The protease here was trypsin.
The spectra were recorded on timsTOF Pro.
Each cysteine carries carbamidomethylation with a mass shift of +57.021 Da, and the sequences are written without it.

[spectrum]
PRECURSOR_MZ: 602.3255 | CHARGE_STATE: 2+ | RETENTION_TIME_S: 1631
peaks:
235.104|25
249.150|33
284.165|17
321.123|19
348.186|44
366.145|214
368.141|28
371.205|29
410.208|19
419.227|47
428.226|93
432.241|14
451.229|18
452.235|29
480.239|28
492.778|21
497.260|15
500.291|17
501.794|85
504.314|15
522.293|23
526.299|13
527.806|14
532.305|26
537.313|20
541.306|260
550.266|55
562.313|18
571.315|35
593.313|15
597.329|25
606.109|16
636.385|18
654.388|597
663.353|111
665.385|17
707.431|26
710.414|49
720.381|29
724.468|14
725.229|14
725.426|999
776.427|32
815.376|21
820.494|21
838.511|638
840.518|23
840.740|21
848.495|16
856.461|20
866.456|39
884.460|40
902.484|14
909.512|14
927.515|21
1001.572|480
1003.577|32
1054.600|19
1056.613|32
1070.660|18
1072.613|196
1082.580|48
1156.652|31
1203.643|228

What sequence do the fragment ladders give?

The 2+ precursor ion, m/z 602.3255, has neutral mass 1202.636 Da.

The y ladder begins at 19.018 (water plus a proton) and is read from the C-terminus:
y2 284.165: +265.147 = a mass that would fit H + K
y3 371.205: +87.040 = S
y4 428.226: +57.021 = G
y5 541.306: +113.080 = L/I
y6 654.388: +113.082 = L/I
y7 725.426: +71.038 = A
y8 838.511: +113.085 = L/I
y9 1001.572: +163.061 = Y
y10 1072.613: +71.041 = A
Difference between MH+ and the last y ion: 131.03 = M

From the N-terminus, the b series, with one proton (1.007) as its origin:
b? 366.145: +365.138 = an unresolved gap
b? 550.266: +184.121 = a mass that would fit A + L/I
b? 663.353: +113.087 = L/I
b? 776.427: +113.074 = L/I

Reading, N- to C-terminus: MAYLALLGS<265.147> (unresolved stretches are given as masses). Any L could be I.

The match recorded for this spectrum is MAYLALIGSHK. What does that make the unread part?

HK weighs 265.154, for the gap of 265.147.
Whole peptide: calculated 1202.648 Da, measured 1202.636.

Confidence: very strong, 99%
Identified fragments: int AY (235.104), y2 (284.165), b3 (366.145), y3 (371.205), y4-H2O (410.208), int AYLA (419.227), y4 (428.226), y9-NH3 2+ (492.778), y10-H2O 2+ (527.806), y5 (541.306), b5 (550.266), prec-H2O 2+ (593.313), y6-H2O (636.385), y6 (654.388), b6 (663.353), y7 (725.426), b7 (776.427), y8-H2O (820.494), y8 (838.511), b9-H2O (902.484), y9 (1001.572), y10-H2O (1054.600), y10 (1072.613), prec (1203.643)